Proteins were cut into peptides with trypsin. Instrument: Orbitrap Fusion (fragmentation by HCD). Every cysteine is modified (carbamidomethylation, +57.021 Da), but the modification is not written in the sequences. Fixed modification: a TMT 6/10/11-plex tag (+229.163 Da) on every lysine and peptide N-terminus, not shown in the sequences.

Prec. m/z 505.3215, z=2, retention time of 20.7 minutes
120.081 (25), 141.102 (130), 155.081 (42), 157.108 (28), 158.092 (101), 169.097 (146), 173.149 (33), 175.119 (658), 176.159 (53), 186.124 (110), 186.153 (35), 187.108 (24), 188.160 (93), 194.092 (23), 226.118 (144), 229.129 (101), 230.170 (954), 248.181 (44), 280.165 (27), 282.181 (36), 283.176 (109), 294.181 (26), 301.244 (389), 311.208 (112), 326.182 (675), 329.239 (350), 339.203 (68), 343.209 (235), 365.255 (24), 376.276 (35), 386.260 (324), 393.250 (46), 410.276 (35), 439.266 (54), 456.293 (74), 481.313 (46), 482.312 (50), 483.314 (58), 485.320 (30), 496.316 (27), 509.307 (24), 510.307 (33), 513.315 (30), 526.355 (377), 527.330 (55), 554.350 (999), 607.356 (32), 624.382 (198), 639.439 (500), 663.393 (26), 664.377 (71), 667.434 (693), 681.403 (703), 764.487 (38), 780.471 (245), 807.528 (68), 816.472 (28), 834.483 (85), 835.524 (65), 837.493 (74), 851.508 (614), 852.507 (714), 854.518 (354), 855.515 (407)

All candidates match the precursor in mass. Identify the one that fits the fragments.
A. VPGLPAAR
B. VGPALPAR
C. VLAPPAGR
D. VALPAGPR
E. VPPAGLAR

B = VGPALPAR.

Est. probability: 0.99
Ions assigned: internal PA-CO 141.10, internal GP 155.08, y1-H2O+ 157.11, y1-NH3+ 158.09, internal PA 169.10, y1+ 175.12, internal GPA 226.12, y2-NH3+ 229.13, intact tag 230.17, internal PAL 282.18, a1+ 301.24, y3-NH3+ 326.18, b1+ 329.24, internal GPAL 339.20, y3+ 343.21, b2+ 386.26, y4-NH3+ 439.27, y4+ 456.29, b3+ 483.31, p-H2O++ 496.32, y5-NH3+ 510.31, a4+ 526.36, y5+ 527.33, b4+ 554.35, y6-NH3+ 607.36, y6+ 624.38, a5+ 639.44, y7-NH3+ 664.38, b5+ 667.43, y7+ 681.40, b6+ 764.49, a7+ 807.53, b7+ 835.52